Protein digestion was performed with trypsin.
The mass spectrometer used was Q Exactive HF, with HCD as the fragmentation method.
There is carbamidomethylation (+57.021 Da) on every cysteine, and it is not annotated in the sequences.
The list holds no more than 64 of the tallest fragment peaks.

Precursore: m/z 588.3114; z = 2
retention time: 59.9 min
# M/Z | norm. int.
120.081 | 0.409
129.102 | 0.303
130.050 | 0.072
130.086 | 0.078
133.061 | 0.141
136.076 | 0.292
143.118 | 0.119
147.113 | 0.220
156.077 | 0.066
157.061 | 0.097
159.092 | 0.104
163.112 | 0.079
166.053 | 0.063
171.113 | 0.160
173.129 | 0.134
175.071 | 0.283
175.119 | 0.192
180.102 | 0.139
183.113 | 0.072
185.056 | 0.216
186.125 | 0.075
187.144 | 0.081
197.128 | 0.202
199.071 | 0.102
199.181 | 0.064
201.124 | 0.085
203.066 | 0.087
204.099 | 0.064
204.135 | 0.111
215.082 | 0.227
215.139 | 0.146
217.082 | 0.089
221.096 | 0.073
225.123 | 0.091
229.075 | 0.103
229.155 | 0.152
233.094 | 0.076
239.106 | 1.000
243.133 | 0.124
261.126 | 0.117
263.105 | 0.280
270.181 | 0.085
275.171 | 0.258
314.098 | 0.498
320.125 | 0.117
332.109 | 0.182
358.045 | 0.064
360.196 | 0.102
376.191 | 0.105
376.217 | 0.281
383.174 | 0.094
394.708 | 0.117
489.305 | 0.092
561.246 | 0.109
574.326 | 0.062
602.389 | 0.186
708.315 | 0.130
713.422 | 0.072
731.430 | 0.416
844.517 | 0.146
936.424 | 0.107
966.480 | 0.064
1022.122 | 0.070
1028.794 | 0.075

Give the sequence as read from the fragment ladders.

A precursor at m/z 588.3114 with charge 2+ means a neutral mass of 1174.608 Da.

y series, reading in from the C-terminus, initial value water plus a proton (19.018):
y1 147.113: +128.095 = K
y2 204.135: +57.022 = G
y3 275.171: +71.036 = A
y4 376.217: +101.046 = T
y5 489.305: +113.088 = L/I
y6 602.389: +113.084 = L/I
y7 731.430: +129.041 = E
y8 844.517: +113.087 = L/I
Spacing between the final y ion and MH+: 331.10 = residues left unassigned

b ions in order from the N-terminus, measured from a proton (1.007):
b2 203.066: +202.059 = a gap (could be A + M, or D + S, in either order)
b3 332.109: +129.043 = E

Putting the steps together: [gap 202.059]ELELLTAGK. This is not a full sequence. I and L are not distinguished.

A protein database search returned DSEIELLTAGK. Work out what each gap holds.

DS accounts for the 202.059 gap (calc. 202.059).
Peptide mass: 1174.608 Da (calculated).

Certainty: high
Matched peaks: 147.113 (y1 +K), 204.135 (y2 +G), 275.171 (y3 +A), 376.217 (y4 +T), 489.305 (y5 +L), 602.389 (y6 +L), 731.430 (y7 +E), 844.517 (y8 +I), 203.066 (b2 +DS), 332.109 (b3 +E), 129.102 (y1-18), 130.086 (y1-17), 186.125 (y2-18), 713.422 (y7-18), 185.056 (b2-18), 314.098 (b3-18), 175.071 (a2)